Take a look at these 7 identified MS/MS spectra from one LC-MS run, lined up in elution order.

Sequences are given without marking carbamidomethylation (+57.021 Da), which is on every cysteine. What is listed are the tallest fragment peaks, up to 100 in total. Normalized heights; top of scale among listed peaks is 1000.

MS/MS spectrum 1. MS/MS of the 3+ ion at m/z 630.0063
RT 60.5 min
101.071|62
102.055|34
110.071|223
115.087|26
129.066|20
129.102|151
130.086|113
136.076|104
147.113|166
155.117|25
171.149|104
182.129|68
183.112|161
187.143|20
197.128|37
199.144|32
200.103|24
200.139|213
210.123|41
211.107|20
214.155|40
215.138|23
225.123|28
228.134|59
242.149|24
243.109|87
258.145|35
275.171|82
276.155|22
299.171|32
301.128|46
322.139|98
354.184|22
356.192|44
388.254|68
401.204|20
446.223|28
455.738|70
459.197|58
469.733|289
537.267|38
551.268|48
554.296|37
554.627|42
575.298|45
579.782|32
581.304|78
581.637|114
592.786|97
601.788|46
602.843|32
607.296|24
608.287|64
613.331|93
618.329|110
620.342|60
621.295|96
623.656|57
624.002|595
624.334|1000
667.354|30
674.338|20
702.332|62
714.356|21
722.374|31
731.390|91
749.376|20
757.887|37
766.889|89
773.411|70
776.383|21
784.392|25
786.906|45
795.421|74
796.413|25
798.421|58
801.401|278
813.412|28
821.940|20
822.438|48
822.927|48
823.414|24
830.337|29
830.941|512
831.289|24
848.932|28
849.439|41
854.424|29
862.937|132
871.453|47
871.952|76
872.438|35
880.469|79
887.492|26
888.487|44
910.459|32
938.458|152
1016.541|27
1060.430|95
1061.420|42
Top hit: QVAQQEAERARFVVEK
Match confidence: very strong
Alternatives: none close
PTMs: none | Precursor error: +0.4 ppm | Bonds covered: 7 of 15 | Stretches of unproven order: Q5-E6, A7-V14
Peak labels: 101.071 [a1], 102.055 [immonium E], 129.102 [y1-H2O], 130.086 [y1-NH3], 147.113 [y1], 171.149 [int(VV-CO)], 199.144 [int(VV)], 200.103 [int(AQ)], 200.139 [a2], 210.123 [b2-H2O], 211.107 [b2-NH3], 228.134 [b2], 258.145 [y2-H2O], 276.155 [y2], 299.171 [b3], 554.296 [y14^3+], 554.627 [y14^3+ isotope], 602.843 [y10^2+], 624.002 [prec-H2O^3+], 624.334 [prec-NH3^3+], 731.390 [y12^2+], 786.906 [y13-NH3^2+], 795.421 [y13^2+], 798.421 [b14-NH3^2+], 821.940 [y14-H2O^2+], 830.941 [y14^2+], 862.937 [b15-NH3^2+], 871.453 [b15^2+], 871.952 [b15^2+ isotope], 880.469 [y15^2+]

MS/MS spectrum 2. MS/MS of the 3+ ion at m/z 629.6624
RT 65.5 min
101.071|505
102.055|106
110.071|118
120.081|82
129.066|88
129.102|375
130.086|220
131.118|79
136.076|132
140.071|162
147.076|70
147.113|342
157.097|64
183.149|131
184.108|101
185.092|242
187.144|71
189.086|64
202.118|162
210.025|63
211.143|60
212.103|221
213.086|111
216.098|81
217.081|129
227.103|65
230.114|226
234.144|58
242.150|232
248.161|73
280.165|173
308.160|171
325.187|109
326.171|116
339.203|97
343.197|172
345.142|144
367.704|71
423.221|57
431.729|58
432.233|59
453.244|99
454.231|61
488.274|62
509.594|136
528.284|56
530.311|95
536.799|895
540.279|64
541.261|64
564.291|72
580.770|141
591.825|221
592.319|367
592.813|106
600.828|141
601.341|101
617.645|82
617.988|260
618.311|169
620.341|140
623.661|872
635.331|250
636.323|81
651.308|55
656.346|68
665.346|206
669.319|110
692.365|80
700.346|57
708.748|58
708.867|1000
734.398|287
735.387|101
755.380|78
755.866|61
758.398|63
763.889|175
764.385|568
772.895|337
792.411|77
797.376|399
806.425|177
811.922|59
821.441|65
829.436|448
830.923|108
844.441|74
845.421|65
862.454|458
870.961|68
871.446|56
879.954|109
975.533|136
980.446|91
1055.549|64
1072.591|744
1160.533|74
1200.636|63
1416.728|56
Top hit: QTLQSEQPLQVARCTK
Match confidence: very strong
Alternatives: none close
PTMs: only the fixed ones | Precursor error: -1.4 ppm | Bonds covered: 14 of 15 | Stretches of unproven order: R13-C14
Peak labels: 101.071 [a1], 102.055 [immonium E], 129.102 [y1-H2O], 130.086 [y1-NH3], 147.113 [y1], 183.149 [int(PL-CO)], 189.086 [int(SE-CO)], 202.118 [a2], 211.143 [int(PL)], 212.103 [b2-H2O], 213.086 [b2-NH3], 216.098 [int(QS)], 217.081 [int(SE)], 230.114 [b2], 242.150 [int(LQ)], 248.161 [y2], 325.187 [b3-H2O], 326.171 [b3-NH3], 339.203 [int(QPL)], 343.197 [b3], 345.142 [int(QSE)], 367.704 [y6^2+], 423.221 [y7-NH3^2+], 431.729 [y7^2+], 432.233 [y7^2+ isotope], 453.244 [b4-H2O], 454.231 [b4-NH3], 488.274 [y8^2+], 528.284 [y9-NH3^2+], 536.799 [y9^2+], 540.279 [b5-H2O], 541.261 [b5-NH3], 564.291 [y4], 591.825 [y10-H2O^2+], 592.319 [y10-NH3^2+], 600.828 [y10^2+], 623.661 [prec-H2O^3+], 635.331 [y5], 656.346 [y11-H2O^2+], 665.346 [y11^2+], 669.319 [b6-H2O], 700.346 [y12-NH3^2+], 708.867 [y12^2+], 734.398 [y6], 763.889 [y13-H2O^2+], 764.385 [y13-NH3^2+], 772.895 [y13^2+], 797.376 [b7-H2O], 829.436 [y14^2+], 844.441 [y7-H2O], 845.421 [y7-NH3], 862.454 [y7], 870.961 [y15-H2O^2+], 871.446 [y15-NH3^2+], 879.954 [y15^2+], 975.533 [y8], 1072.591 [y9], 1200.636 [y10], 1416.728 [y12]

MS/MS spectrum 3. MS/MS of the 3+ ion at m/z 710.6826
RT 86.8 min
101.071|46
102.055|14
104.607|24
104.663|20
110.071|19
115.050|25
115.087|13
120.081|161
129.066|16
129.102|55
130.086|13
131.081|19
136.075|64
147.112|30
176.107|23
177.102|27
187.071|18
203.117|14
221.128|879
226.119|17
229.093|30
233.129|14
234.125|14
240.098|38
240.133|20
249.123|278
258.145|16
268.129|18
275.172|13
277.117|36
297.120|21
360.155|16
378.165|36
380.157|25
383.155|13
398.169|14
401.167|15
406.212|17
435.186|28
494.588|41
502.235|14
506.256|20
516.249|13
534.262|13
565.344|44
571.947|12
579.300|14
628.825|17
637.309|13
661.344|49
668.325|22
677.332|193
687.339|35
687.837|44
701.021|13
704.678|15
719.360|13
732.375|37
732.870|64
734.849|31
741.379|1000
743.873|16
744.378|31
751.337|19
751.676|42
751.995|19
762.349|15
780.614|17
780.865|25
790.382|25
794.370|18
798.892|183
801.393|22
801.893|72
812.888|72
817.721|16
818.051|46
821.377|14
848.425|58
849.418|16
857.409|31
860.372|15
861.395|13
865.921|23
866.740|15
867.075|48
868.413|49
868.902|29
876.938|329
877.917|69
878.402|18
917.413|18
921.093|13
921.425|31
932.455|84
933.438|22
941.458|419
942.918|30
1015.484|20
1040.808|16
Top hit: TFEGVDPQTTSMRDVYRK
Match confidence: strong
Alternatives: none close
PTMs: none | Precursor error: +2.3 ppm | Bonds covered: 8 of 17 | Stretches of unproven order: T1-F2, P7-Q8, T9-D14, V15-R17
Peak labels: 101.071 [immonium Q], 102.055 [immonium E], 120.081 [immonium F], 129.102 [y1-H2O], 130.086 [y1-NH3], 136.075 [immonium Y], 147.112 [y1], 187.071 [int(EG)], 221.128 [a2], 226.119 [int(PQ)], 249.123 [b2], 277.117 [int(FE)], 360.155 [b3-H2O], 378.165 [b3], 401.167 [int(EGVD)], 435.186 [b4], 516.249 [b5-H2O], 534.262 [int(RDVY)], 565.344 [y4], 628.825 [y10^2+], 704.678 [prec-H2O^3+], 732.375 [y12-H2O^2+], 732.870 [y12-NH3^2+], 741.379 [y12^2+], 790.382 [y13-NH3^2+], 798.892 [y13^2+], 848.425 [y14^2+], 876.938 [y15^2+], 932.455 [y16-H2O^2+], 941.458 [y16^2+]

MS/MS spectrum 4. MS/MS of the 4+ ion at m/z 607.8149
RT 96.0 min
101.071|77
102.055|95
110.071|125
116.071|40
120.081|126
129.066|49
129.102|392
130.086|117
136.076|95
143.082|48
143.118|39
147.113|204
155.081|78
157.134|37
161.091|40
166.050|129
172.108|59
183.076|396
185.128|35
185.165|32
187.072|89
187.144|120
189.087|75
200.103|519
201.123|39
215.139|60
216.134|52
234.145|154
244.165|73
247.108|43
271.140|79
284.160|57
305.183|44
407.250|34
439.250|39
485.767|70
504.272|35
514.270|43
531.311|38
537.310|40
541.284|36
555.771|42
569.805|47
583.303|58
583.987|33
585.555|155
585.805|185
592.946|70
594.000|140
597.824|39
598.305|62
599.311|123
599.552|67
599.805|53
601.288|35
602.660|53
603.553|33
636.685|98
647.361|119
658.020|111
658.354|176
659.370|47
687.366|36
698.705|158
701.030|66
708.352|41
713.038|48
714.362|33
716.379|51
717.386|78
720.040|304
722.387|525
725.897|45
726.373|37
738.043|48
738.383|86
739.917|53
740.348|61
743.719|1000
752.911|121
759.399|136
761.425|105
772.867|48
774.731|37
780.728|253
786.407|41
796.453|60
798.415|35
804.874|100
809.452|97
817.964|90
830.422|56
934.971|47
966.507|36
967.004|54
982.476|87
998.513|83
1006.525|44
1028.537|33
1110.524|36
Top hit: AQAGEGVRPSPMQLELRM[Oxidation]VQSK
Match confidence: strong
Alternatives: none close
PTMs: oxidation on M18 | Precursor error: -2.4 ppm | Bonds covered: 11 of 21 | Stretches of unproven order: G6-R8, P9-S10, P11-L14, L16-Q20
Peak labels: 101.071 [immonium Q], 102.055 [immonium E], 129.102 [y1-H2O], 130.086 [y1-NH3], 147.113 [y1], 172.108 [a2], 183.076 [b2-NH3], 200.103 [b2], 216.134 [y2-H2O], 234.145 [y2], 271.140 [b3], 407.250 [y7-CH4SO^2+], 439.250 [y7^2+], 603.553 [prec-NH3^4+], 658.020 [y17^3+], 658.354 [y17^3+ isotope], 701.030 [y18^3+], 720.040 [y19^3+], 738.383 [y12^2+], 743.719 [y20^3+], 786.407 [y21^3+], 830.422 [y14^2+], 1006.525 [y8]

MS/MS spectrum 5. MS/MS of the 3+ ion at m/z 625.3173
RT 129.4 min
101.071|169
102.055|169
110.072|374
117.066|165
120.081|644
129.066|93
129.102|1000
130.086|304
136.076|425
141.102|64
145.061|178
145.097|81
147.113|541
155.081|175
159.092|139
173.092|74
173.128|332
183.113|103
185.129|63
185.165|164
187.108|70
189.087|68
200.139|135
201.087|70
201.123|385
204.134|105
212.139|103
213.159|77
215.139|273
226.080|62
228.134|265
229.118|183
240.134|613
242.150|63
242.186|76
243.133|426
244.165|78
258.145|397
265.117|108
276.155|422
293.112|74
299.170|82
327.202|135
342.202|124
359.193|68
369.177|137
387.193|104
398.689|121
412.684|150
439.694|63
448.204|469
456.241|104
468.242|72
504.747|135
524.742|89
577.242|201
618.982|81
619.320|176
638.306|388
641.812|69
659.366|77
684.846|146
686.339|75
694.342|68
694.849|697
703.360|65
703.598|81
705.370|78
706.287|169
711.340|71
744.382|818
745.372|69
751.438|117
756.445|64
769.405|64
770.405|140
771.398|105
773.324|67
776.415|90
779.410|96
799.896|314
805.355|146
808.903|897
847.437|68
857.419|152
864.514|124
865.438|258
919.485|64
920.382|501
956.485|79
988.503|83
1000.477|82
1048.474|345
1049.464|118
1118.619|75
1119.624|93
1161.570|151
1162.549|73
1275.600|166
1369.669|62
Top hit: GSLEVLNLKDVEEGDEK
Match confidence: very strong
Alternatives: none close
PTMs: none | Precursor error: -0.8 ppm | Bonds covered: 14 of 16 | Stretches of unproven order: G1-S2, G14-D15
Peak labels: 102.055 [immonium E], 117.066 [a2], 129.102 [y1-H2O], 130.086 [y1-NH3], 145.061 [b2], 147.113 [y1], 173.128 [int(SL-CO)], 183.113 [int(SL-H2O)], 185.165 [int(VL-CO)], 200.139 [int(LN-CO)], 201.123 [int(SL)], 213.159 [int(VL)], 215.139 [int(LE-CO)], 228.134 [int(LN)], 229.118 [int(EV)], 240.134 [b3-H2O], 242.186 [int(LK)], 243.133 [int(LE)], 258.145 [b3], 276.155 [y2], 327.202 [int(VLN)], 342.202 [int(LEV)], 369.177 [b4-H2O], 448.204 [y4], 456.241 [int(EVLN)], 468.242 [b5-H2O], 524.742 [y9^2+], 577.242 [y5], 638.306 [y11^2+], 686.339 [y12-NH3^2+], 694.849 [y12^2+], 706.287 [y6], 744.382 [y13^2+], 799.896 [b15^2+], 805.355 [y7], 808.903 [y14^2+], 865.438 [y15^2+], 920.382 [y8], 1048.474 [y9], 1161.570 [y10], 1275.600 [y11]

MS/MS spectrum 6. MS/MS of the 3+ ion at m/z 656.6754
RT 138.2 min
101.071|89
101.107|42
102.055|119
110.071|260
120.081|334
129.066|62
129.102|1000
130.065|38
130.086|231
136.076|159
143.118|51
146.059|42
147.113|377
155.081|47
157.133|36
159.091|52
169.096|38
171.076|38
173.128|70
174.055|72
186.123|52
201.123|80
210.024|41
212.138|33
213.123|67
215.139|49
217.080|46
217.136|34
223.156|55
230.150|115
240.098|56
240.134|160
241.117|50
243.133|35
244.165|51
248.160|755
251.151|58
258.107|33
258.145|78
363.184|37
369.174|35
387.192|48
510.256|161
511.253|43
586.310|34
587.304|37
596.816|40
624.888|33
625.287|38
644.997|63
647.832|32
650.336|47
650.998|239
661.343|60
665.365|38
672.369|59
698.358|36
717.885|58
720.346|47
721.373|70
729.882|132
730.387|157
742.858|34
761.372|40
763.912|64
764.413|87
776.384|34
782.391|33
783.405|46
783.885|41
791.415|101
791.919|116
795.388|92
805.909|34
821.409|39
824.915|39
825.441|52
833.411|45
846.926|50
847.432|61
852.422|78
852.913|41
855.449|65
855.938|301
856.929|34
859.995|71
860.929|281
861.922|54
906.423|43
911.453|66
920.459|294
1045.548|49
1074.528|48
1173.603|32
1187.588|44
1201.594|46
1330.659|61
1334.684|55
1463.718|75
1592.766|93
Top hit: KEEFIERIQGLDFDTK
Match confidence: very strong
Alternatives: none close
PTMs: none | Precursor error: +2.2 ppm | Bonds covered: 12 of 15 | Stretches of unproven order: R7-Q9, G10-L11
Peak labels: 101.071 [immonium Q], 101.107 [a1], 102.055 [immonium E], 120.081 [immonium F], 129.102 [y1-H2O], 130.086 [y1-NH3], 147.113 [y1], 215.139 [int(IE-CO)], 217.080 [int(DT)], 230.150 [a2], 240.134 [b2-H2O], 241.117 [b2-NH3], 243.133 [int(IE)], 248.160 [y2], 258.145 [b2], 363.184 [y3], 369.174 [b3-H2O], 510.256 [y4], 596.816 [y10^2+], 625.287 [y5], 650.998 [prec-NH3^3+], 661.343 [y11^2+], 672.369 [b11^2+], 717.885 [y12^2+], 721.373 [b12-NH3^2+], 729.882 [b12^2+], 730.387 [b12^2+ isotope], 776.384 [b6], 791.415 [y13^2+], 791.919 [y13^2+ isotope], 795.388 [y7], 846.926 [y14-H2O^2+], 847.432 [y14-NH3^2+], 852.422 [b14-NH3^2+], 855.938 [y14^2+], 860.929 [b14^2+], 906.423 [y8-NH3], 911.453 [b15^2+], 920.459 [y15^2+]

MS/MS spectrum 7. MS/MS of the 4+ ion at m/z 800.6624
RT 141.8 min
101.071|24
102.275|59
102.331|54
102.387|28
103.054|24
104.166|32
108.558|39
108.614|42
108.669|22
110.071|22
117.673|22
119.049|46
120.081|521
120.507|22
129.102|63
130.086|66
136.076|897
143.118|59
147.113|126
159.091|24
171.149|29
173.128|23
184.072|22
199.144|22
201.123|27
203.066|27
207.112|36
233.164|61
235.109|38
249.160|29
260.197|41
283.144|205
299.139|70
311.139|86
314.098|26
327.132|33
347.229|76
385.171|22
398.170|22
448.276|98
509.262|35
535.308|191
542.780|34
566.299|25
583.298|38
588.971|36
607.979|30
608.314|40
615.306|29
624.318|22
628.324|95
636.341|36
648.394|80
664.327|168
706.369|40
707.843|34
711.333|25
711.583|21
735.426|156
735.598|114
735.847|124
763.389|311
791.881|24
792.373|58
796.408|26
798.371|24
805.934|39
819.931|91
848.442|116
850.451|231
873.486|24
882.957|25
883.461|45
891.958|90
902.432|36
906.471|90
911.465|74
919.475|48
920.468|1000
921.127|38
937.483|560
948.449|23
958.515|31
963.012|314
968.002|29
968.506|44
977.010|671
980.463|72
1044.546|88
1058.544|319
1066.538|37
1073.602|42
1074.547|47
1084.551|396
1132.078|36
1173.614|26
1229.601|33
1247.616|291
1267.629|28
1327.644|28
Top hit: VVEDRGVQRTDVGNLGSGIYFSDSLSTSIK
Match confidence: very strong
Alternatives: none close
PTMs: none | Precursor error: +1.5 ppm | Bonds covered: 20 of 29 | Stretches of unproven order: E3-Q8, R9-D11, V12-G13
Peak labels: 101.071 [immonium Q], 120.081 [immonium F], 129.102 [y1-H2O], 130.086 [y1-NH3], 136.076 [immonium Y], 147.113 [y1], 171.149 [a2], 173.128 [int(SL-CO)], 199.144 [b2], 201.123 [int(SL)], 203.066 [int(SD)], 207.112 [int(FS-CO)], 235.109 [int(FS)], 260.197 [y2], 283.144 [int(YF-CO)], 311.139 [int(YF)], 347.229 [y3], 398.170 [int(YFS)], 448.276 [y4], 509.262 [b14^3+], 535.308 [y5], 542.780 [y10^2+], 615.306 [y11-H2O^2+], 628.324 [b11^2+], 648.394 [y6], 706.369 [b13^2+], 735.426 [y7], 763.389 [b14^2+], 796.408 [prec-NH3^4+], 819.931 [b15^2+], 848.442 [b16^2+], 850.451 [y8], 882.957 [b17-H2O^2+], 883.461 [b8], 891.958 [b17^2+], 911.465 [b18-H2O^2+], 919.475 [y9-H2O], 920.468 [b18^2+], 937.483 [y9], 968.002 [b19-H2O^2+], 968.506 [b19-NH3^2+], 977.010 [b19^2+], 1058.544 [b20^2+], 1066.538 [y10-H2O], 1084.551 [y10], 1132.078 [b21^2+], 1229.601 [y11-H2O], 1247.616 [y11]

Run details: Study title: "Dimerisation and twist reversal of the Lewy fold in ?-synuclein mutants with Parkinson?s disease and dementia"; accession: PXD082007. Source organism: Homo sapiens. Sample conditions: material: brain; extract: sarkosyl-insoluble fraction; clinical group: Parkinson's disease; method: label-free LC-MS/MS, Q Exactive Plus. Digestion was done with trypsin. For these spectra the fragmentation method was HCD.